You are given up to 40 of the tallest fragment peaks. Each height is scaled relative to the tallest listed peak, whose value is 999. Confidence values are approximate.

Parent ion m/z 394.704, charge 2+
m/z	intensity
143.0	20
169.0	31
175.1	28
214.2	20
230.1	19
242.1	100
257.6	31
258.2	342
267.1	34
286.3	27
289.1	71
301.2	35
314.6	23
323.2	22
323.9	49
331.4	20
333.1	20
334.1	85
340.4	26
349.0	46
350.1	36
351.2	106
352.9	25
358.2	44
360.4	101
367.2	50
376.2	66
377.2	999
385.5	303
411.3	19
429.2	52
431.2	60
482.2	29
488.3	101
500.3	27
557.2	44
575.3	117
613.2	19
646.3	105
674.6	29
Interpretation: AAASGAAGGR - confident
Mods: none; Formula: C30H53N13O12; Bond coverage: 7 of 9; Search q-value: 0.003; Organism: Nephila pilipes; Neutral mass: 787.393 Da; Order not shown by the fragments: none
Ions assigned: 175.1 [y1] | 289.1 [y3] | 360.4 [y4] | 431.2 [y5] | 488.3 [y6] | 575.3 [y7] | 646.3 [y8] | 143.0 [b2] | 301.2 [b4] | 358.2 [b5] | 429.2 [b6] | 500.3 [b7] | 482.2 [b7-H2O] | 385.5 [prec-H2O(2+)]

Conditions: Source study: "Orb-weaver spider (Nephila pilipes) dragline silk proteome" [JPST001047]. Sample organism: Nephila pilipes. Sample conditions: material: dragline silk. The protease here was trypsin. The spectra were recorded on LTQ Orbitrap. Fragment tolerance: 0.5 m/z.